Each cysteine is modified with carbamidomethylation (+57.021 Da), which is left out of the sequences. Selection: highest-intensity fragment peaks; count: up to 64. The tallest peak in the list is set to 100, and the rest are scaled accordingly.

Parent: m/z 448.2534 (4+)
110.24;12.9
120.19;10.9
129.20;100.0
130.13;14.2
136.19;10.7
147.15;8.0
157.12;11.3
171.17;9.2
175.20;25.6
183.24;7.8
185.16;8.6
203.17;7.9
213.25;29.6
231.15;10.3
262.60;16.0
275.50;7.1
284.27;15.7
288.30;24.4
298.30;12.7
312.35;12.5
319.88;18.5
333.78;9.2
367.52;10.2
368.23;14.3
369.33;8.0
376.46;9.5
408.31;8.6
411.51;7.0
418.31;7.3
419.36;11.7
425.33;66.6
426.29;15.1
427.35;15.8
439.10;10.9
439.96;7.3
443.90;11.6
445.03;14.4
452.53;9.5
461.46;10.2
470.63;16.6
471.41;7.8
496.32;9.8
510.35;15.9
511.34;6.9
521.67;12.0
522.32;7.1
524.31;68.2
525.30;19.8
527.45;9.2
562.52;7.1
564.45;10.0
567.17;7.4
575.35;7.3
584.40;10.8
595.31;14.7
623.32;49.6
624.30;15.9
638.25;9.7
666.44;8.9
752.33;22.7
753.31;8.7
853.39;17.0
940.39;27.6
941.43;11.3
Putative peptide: VKTEHAALSTEVVHLR - 0.99
Mods: none | Molecular formula: C78H132N24O24 | Theoretical neutral mass: 1788.9846 Da | Intensity explained: 55% | Bonds covered: 12 of 15 | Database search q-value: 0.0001 | Protein match: Protein claret segregational (ncd, P20480) | Position in protein: 289-304 | Observed mass: 1788.984 Da
Fragment annotation: {"y1": 175.20, "y2": 288.30, "y3": 425.33, "y3++": 213.25, "y4": 524.31, "y5": 623.32, "y6": 752.33, "y7": 853.39, "y7++": 427.35, "y8": 940.39, "y8++": 470.63, "y9++": 527.45, "y15+++": 564.45, "b5": 595.31, "b5++": 298.30, "b6": 666.44, "b6++": 333.78, "b11++": 584.40, "y1-H2O": 157.12, "y3-NH3": 408.31, "b11-H2O++": 575.35, "precursor-H2O++++": 443.90, "immonium H": 110.24, "y3 M+1": 426.29, "y4 M+1": 525.30, "y5 M+1": 624.30, "y6 M+1": 753.31, "y8 M+1": 941.43}

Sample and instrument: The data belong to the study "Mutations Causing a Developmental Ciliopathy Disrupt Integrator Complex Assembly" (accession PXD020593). The study covers Drosophila melanogaster and Homo sapiens. Experimental condition: strain: S2. Enzymatic digestion was performed using trypsin. The mass spectrometer was Orbitrap Fusion. Expect fragment mass errors of up to 0.5 m/z.